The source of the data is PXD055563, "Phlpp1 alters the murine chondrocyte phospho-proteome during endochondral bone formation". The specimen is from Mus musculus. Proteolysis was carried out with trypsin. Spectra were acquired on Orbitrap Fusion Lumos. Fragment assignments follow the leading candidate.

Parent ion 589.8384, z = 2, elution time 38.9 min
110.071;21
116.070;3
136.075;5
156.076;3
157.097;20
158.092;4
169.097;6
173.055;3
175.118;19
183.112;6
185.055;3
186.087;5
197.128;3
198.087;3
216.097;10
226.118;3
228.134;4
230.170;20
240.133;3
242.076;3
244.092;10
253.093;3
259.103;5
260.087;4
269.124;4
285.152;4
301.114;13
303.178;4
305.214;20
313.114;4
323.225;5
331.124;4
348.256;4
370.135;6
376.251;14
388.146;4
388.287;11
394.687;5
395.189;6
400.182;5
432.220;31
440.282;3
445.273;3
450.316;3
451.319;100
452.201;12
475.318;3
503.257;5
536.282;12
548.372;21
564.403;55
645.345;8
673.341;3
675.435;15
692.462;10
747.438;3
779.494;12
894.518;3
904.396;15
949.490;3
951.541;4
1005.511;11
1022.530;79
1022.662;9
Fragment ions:
mz,ion
157.097,b2
186.087,internal-GAG
228.134,b3
242.076,internal-GDS-H2O
244.092,internal-AGD
260.087,internal-GDS
285.152,b4
301.114,internal-GAGD
305.214,tag ion
313.114,internal-DSQ-H2O
331.124,internal-DSQ
388.146,internal-GDSQ
400.182,b5
451.319,y1
564.403,y2
675.435,y3-NH3
692.462,y3
779.494,y4
894.518,y5
951.541,y6
Leading candidate: VGAGDSQLK(+304.21) (0.99)
Mods: a TMTpro tag on K9; Elemental formula: C44[13C]7H88N12[15N]2O17; Error: -0.4 ppm; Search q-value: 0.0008; Protein: DNA mismatch repair protein Msh2 (Msh2, P43247); Location: 712-720; Taxon: Mus musculus; Measured neutral mass: 1177.662 Da